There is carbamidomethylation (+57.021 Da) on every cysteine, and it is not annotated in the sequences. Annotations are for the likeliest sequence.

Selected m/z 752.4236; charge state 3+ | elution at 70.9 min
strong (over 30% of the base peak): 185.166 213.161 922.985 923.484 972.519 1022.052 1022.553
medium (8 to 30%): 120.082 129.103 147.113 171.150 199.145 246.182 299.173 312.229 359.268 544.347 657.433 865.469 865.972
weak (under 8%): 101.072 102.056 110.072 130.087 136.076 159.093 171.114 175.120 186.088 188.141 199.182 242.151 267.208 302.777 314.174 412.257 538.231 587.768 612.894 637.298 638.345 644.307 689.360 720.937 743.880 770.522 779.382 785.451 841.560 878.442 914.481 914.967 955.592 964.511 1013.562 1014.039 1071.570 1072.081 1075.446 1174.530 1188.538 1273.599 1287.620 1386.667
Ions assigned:
Imm-Q 101.072
Imm-E 102.056
y1-H2O 129.103
y1-NH3 130.087
y1 147.113
int(LG) 171.114
int(VV-CO) 171.150
a2 185.166
int(NA) 186.088
int(VV) 199.145
b2 213.161
int(QI) 242.151
y2 246.182
int(LNA) 299.173
b3 312.229
int(VVD) 314.174
y3 359.268
int(LNAI) 412.257
y5 544.347
y11²⁺ 612.894
y6 657.433
y13²⁺ 720.937
y7 770.522
y14²⁺ 785.451
y8 841.560
y15²⁺ 865.469
y15²⁺ iso1 865.972
y16²⁺ 922.985
y16²⁺ iso1 923.484
y9 955.592
y17²⁺ 972.519
y18²⁺ 1022.052
y18²⁺ iso1 1022.553
Leading candidate: LVVVDCESERLNAILGQIVK
Conf.: almost certain
PTMs: only the fixed ones | Formula: C98H171N27O31S | Calculated mass: 2254.2355 Da | Precursor mass error: +6.0 ppm | Explained intensity: 83% | Cleavages seen: 15 of 19 | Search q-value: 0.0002 | Stretches of unproven order: L1-V2, S8-E9, R10-L11, G16-Q17

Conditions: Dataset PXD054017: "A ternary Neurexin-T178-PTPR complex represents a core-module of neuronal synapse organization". Species in the dataset: Mus musculus and Rattus norvegicus. Digestion of the proteins employed trypsin. Dissociation method: HCD.